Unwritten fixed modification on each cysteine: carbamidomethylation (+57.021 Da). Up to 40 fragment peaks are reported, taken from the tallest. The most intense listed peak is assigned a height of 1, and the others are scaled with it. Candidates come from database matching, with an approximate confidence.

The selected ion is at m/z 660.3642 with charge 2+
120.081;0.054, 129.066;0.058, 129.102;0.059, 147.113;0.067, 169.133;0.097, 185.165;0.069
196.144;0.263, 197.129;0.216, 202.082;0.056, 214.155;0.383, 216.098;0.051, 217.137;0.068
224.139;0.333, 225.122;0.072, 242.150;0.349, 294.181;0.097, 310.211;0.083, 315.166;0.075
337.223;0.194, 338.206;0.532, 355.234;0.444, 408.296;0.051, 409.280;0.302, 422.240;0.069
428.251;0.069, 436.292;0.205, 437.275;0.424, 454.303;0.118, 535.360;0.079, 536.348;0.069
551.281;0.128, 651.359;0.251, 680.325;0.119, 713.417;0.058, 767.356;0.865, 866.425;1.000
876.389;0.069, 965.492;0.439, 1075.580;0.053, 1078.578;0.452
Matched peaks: y1 +K (147.113), y2 +F (294.181), y3 +Q (422.240), y4 +E (551.281), y5 +E (680.325), y6 +S (767.356), y7 +V (866.425), y8 +V (965.492), y9 +L (1078.578), b2 +QL (242.150), b3 +L (355.234), b4 +V (454.303), y1-H2O (129.102), b2-H2O (224.139), b2-NH3 (225.122), b3-H2O (337.223), b3-NH3 (338.206), b4-H2O (436.292), b4-NH3 (437.275), b5-H2O (535.360), b5-NH3 (536.348), a2 (214.155), p-H2O++ (651.359), F immonium (120.081)
Match: QLLVVSEEQFK
ID confidence: confident
PTMs: none; Intensity explained: 81%; Backbone bonds with an ion: 9 of 10; Source protein: LLGL scribble cell polarity complex component 2 (LLGL2, Q6P1M3); Location: 810-820; Precursor neutral mass: 1318.714 Da

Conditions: The sample was sourced from Homo sapiens. Ions fragmented via HCD.